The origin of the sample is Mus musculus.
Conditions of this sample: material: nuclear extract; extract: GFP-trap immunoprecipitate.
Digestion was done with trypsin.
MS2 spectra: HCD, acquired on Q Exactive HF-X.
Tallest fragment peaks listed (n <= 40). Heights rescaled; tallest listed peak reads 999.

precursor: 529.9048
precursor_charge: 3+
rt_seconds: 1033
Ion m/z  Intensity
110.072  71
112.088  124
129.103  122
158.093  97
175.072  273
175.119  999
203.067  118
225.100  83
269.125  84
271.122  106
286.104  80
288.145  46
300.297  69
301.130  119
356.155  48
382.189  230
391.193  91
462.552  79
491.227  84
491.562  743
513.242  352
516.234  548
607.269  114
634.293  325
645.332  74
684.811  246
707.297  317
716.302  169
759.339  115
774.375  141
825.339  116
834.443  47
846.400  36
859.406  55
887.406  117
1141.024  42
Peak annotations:
mz,ion
112.09,immonium R-NH3
158.09,y1-NH3
175.07,a2
175.12,y1
203.07,b2
286.10,b3-H2O
382.19,y6^2+
391.19,y3
462.55,y11^3+
491.23,b8^2+
491.56,y12^3+
607.27,y5
634.29,y10-NH3^2+
684.81,y11-NH3^2+
707.30,b12^2+
825.34,b7
Putative IDs:
- DSTSYRDRSETDR: highly likely
Modified residues: none
Elemental formula: C61H98N22O28
Mass error: +0.3 ppm
Matched intensity: 62%
Cleavages seen: 6 of 12
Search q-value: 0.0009
Organism: Mus musculus
Neutral mass: 1586.693 Da